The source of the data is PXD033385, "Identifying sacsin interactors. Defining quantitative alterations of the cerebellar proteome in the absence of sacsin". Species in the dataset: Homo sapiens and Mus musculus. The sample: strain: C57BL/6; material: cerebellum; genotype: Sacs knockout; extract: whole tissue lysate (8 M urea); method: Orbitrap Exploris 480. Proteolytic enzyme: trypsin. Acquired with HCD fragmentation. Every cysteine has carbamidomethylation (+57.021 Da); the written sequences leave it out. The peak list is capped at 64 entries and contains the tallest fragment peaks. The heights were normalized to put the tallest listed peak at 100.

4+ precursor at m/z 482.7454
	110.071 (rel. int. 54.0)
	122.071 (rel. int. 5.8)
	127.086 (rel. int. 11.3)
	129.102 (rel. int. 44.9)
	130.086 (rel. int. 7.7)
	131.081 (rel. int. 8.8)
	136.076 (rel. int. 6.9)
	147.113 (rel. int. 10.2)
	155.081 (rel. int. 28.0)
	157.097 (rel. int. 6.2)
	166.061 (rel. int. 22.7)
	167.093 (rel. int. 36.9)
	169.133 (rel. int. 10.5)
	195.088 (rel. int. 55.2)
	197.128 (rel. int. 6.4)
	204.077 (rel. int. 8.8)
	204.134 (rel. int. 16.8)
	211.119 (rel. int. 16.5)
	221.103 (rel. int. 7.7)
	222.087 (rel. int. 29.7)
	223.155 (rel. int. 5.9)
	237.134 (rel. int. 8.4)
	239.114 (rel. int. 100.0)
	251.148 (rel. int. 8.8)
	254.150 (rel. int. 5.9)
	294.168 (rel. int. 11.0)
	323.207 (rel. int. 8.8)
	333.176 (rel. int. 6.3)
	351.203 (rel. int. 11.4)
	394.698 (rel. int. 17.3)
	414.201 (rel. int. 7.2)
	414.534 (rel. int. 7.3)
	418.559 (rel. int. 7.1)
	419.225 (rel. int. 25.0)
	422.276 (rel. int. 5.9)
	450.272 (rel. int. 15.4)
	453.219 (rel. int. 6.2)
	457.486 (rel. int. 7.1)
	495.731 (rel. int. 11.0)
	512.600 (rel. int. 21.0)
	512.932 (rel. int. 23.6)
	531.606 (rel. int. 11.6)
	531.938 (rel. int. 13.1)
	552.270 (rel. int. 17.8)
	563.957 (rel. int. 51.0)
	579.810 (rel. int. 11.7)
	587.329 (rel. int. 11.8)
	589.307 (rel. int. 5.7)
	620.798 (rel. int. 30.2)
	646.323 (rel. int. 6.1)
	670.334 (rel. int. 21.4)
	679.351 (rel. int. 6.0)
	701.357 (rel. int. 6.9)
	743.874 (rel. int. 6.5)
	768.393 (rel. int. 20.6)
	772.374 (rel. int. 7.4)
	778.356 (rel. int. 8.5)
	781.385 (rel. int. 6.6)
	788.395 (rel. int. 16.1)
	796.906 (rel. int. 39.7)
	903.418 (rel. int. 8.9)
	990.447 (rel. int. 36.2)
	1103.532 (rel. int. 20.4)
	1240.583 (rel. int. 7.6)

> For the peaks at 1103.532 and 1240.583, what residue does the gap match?
Difference 137.051, in line with histidine (H) (residue mass 137.059).

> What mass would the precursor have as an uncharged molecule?
1926.952 Da, obtained as 4 × (m/z − 1.00728).

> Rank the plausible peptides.
THPGPVVHLSDSPRDEGK
Probability: 0.99
Alternative assignments: none

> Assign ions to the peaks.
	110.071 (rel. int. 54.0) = immonium H
	122.071 (rel. int. 5.8) = ?
	127.086 (rel. int. 11.3) = internal-PG-CO
	129.102 (rel. int. 44.9) = y1-H2O
	130.086 (rel. int. 7.7) = y1-NH3
	131.081 (rel. int. 8.8) = ?
	136.076 (rel. int. 6.9) = ?
	147.113 (rel. int. 10.2) = y1
	155.081 (rel. int. 28.0) = internal-PG
	157.097 (rel. int. 6.2) = ?
	166.061 (rel. int. 22.7) = ?
	167.093 (rel. int. 36.9) = y3 2+
	169.133 (rel. int. 10.5) = internal-PV-CO
	195.088 (rel. int. 55.2) = ?
	197.128 (rel. int. 6.4) = internal-PV
	204.077 (rel. int. 8.8) = ?
	204.134 (rel. int. 16.8) = y2
	211.119 (rel. int. 16.5) = a2
	221.103 (rel. int. 7.7) = b2-H2O
	222.087 (rel. int. 29.7) = ?
	223.155 (rel. int. 5.9) = internal-HL-CO
	237.134 (rel. int. 8.4) = internal-VH
	239.114 (rel. int. 100.0) = b2
	251.148 (rel. int. 8.8) = internal-HL
	254.150 (rel. int. 5.9) = internal-GPV
	294.168 (rel. int. 11.0) = ?
	323.207 (rel. int. 8.8) = ?
	333.176 (rel. int. 6.3) = y3
	351.203 (rel. int. 11.4) = internal-PGPV
	394.698 (rel. int. 17.3) = y7 2+
	414.201 (rel. int. 7.2) = y11 3+
	414.534 (rel. int. 7.3) = y11 3+ iso1
	418.559 (rel. int. 7.1) = ?
	419.225 (rel. int. 25.0) = ?
	422.276 (rel. int. 5.9) = ?
	450.272 (rel. int. 15.4) = internal-PGPVV
	453.219 (rel. int. 6.2) = ?
	457.486 (rel. int. 7.1) = y17 4+
	495.731 (rel. int. 11.0) = y9 2+
	512.600 (rel. int. 21.0) = y14 3+
	512.932 (rel. int. 23.6) = y14 3+ iso1
	531.606 (rel. int. 11.6) = y15 3+
	531.938 (rel. int. 13.1) = y15 3+ iso1
	552.270 (rel. int. 17.8) = y10 2+
	563.957 (rel. int. 51.0) = y16 3+
	579.810 (rel. int. 11.7) = ?
	587.329 (rel. int. 11.8) = internal-PGPVVH
	589.307 (rel. int. 5.7) = b6
	620.798 (rel. int. 30.2) = y11 2+
	646.323 (rel. int. 6.1) = ?
	670.334 (rel. int. 21.4) = y12 2+
	679.351 (rel. int. 6.0) = ?
	701.357 (rel. int. 6.9) = y6
	743.874 (rel. int. 6.5) = ?
	768.393 (rel. int. 20.6) = y14 2+
	772.374 (rel. int. 7.4) = ?
	778.356 (rel. int. 8.5) = ?
	781.385 (rel. int. 6.6) = ?
	788.395 (rel. int. 16.1) = y7
	796.906 (rel. int. 39.7) = y15 2+
	903.418 (rel. int. 8.9) = y8
	990.447 (rel. int. 36.2) = y9
	1103.532 (rel. int. 20.4) = y10
	1240.583 (rel. int. 7.6) = y11